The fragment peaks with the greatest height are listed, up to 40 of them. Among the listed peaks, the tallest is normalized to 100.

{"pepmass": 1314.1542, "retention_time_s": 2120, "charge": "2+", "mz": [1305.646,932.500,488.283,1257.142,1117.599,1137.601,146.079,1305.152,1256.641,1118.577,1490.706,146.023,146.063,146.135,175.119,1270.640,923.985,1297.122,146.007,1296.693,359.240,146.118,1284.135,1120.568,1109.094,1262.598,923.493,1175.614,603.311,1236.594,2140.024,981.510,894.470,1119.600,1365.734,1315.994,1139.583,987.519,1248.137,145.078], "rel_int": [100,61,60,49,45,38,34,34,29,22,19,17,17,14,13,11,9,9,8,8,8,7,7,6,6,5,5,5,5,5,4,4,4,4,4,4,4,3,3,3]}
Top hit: DYDAALDQLKELDSRYKDEIAR
Match confidence: 90%
Lower-ranked matches: nothing close
Monoisotopic mass: 2626.2875 Da
Matched intensity: 74%
Bonds covered: 10 of 21
From protein: Capsular exopolysaccharide family (Amuc_1413, B2UKW3)
Location: 376-397
Taxon: Akkermansia muciniphila
Neutral mass: 2626.294 Da
Residues whose order the peaks leave open: Y2-D3, A4-D7, Q8-E11, L12-D13, S14-R15, Y16-K17, I20-A21
Identified fragments: 175.119 is y1; 359.240 is y3; 488.283 is y4; 603.311 is y5; 894.470 is y7; 923.493 is y15-H2O++; 923.985 is y15-NH3++; 932.500 is y15++; 981.510 is y16-NH3++; 1109.094 is y19-NH3++; 1117.599 is y19++; 1119.600 is y9-H2O; 1120.568 is y9-NH3; 1137.601 is y9; 1248.137 is y21-NH3++; 1256.641 is y21++; 1257.142 is y21++ 13C; 1262.598 is b11; 1305.152 is precursor-H2O++; 1305.646 is precursor-NH3++; 1365.734 is y11; 1490.706 is b13; 2140.024 is b18

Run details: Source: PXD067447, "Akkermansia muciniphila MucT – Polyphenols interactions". The sample was obtained from Akkermansia muciniphila ATCC BAA-835. Conditions of this sample: strain: MucT (ATCC BAA-835); material: cells; medium: basal medium; treatment: vehicle control; time: 21 h. For digestion, trypsin was used. The instrument was Orbitrap Exploris 480, and the fragmentation method was HCD.